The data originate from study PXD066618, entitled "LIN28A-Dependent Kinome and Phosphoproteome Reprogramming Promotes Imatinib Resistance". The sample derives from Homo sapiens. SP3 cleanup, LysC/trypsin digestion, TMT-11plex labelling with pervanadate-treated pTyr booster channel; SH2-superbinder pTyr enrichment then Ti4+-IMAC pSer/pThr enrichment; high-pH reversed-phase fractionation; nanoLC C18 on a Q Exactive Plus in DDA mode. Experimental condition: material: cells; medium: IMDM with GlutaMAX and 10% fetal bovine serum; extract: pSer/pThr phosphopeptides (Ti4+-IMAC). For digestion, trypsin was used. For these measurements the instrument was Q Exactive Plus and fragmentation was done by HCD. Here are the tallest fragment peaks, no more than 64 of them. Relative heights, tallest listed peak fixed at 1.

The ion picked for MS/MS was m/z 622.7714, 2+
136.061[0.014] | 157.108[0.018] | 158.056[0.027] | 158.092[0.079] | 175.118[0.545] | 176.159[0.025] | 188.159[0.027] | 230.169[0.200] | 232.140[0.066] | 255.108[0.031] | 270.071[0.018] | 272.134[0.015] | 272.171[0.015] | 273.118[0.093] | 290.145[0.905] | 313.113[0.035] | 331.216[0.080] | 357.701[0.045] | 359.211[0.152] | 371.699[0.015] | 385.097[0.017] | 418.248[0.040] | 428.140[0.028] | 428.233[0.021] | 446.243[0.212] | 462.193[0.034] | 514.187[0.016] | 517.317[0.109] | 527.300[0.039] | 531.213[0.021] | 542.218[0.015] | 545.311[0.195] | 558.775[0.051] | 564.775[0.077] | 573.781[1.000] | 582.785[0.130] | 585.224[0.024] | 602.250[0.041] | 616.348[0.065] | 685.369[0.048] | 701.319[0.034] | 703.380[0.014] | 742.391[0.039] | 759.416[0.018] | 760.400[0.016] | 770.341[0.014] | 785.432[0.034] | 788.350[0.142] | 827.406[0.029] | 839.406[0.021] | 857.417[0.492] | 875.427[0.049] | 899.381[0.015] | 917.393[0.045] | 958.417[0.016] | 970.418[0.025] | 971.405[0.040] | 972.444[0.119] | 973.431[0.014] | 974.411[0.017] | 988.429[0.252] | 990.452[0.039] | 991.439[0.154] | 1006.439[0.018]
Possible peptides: {"[TMT6plex]-ESVAS[Phospho]GDDR": "confident"}
Monoisotopic mass: 1243.5285 Da
Matched intensity: 76%
Backbone bonds with an ion: 7 of 8
From protein: Microtubule-associated protein 1B (MAP1B, P46821)
Protein positions: 991-999
Taxon: Homo sapiens
Neutral mass: 1243.528 Da
Peak assignments: 175.118 y1 | 290.145 y2 | 462.193 y4 | 359.211 b1 | 446.243 b2 | 545.311 b3 | 616.348 b4 | 157.108 y1-H2O | 158.092 y1-NH3 | 272.134 y2-H2O | 273.118 y2-NH3 | 531.213 y5-H3PO4 | 602.250 y6-H3PO4 | 701.319 y7-H3PO4 | 788.350 y8-H3PO4 | 428.233 b2-H2O | 527.300 b3-H2O | 685.369 b5-H3PO4 | 742.391 b6-H3PO4 | 857.417 b7-H3PO4 | 972.444 b8-H3PO4 | 331.216 a1 | 418.248 a2 | 517.317 a3 | 573.781 precursor-H3PO4++ | 230.169 tag ion